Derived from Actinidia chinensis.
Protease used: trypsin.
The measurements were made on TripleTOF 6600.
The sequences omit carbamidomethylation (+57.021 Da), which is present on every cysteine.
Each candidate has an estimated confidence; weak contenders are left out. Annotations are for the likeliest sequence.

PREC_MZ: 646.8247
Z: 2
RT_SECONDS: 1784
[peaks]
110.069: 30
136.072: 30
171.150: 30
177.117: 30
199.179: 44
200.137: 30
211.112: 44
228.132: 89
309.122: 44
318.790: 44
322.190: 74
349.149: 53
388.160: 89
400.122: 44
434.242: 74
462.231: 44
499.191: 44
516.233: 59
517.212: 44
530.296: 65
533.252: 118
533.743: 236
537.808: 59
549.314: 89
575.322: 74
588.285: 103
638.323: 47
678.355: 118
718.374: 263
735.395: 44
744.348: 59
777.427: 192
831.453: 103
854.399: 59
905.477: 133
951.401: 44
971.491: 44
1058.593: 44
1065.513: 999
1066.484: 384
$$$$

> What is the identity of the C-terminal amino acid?
That is arginine (R).

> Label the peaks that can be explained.
200.137 a2+, 228.132 b2+, 322.190 y2+, 388.160 b3+, 499.191 b4-NH3+, 516.233 b4+, 533.252 y8++, 549.314 y4+, 588.285 y9-H2O++, 638.323 parent-NH3++, 678.355 y5+, 744.348 b6+, 777.427 y6+, 905.477 y7+, 1065.513 y8+

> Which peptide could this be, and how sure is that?
VQCQVENIFR
Confidence: very strong
Not ruled out: none in contention

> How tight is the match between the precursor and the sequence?
Taking 646.8244 as the calculated m/z, the error equals +0.4 ppm.

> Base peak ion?
That's y8+ at m/z 1065.513, in other words the last 8 residues (CQVENIFR), charge 1+.

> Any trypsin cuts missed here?
It has none.

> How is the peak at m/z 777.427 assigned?
m/z 777.427 is identified as y6+, representing the last 6 residues (VENIFR), charge 1+.